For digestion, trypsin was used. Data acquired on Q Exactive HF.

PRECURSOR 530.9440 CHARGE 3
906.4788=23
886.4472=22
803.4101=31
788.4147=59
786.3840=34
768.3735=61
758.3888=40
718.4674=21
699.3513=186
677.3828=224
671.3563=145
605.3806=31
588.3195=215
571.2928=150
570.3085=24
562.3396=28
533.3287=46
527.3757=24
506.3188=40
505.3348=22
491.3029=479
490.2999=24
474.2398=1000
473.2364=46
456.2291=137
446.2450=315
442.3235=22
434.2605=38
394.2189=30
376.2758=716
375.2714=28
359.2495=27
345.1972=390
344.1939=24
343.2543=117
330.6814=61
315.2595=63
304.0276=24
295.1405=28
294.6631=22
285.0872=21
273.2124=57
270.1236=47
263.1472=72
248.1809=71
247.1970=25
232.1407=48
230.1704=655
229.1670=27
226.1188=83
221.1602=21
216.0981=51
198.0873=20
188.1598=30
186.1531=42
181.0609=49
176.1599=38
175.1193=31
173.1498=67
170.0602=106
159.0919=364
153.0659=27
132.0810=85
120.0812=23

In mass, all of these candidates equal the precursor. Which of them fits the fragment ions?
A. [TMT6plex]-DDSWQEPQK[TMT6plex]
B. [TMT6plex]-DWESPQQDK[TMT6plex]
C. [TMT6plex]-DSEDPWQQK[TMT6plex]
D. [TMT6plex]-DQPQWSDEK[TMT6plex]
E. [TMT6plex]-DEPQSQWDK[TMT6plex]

[TMT6plex]-DEPQSQWDK[TMT6plex], option E.

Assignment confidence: near certain
Peaks accounted for:
- 474.24: b2
- 376.28: y1
- 230.17: cleaved tag
- 491.30: y2
- 345.20: b1
- 159.09: immonium W
- 446.25: a2
- 677.38: y3
- 699.35: b4
- 571.29: b3
- 671.36: a4
- 456.23: b2-H2O
- 226.12: int PQ
- 768.37: b5-H2O
- 330.68: y3-NH3++
- 788.41: y4-NH3
- 216.10: int QS
- 758.39: a5
- 786.38: b5
- 394.22: y4-H2O++
- 359.25: y1-NH3
- 198.09: int QS-H2O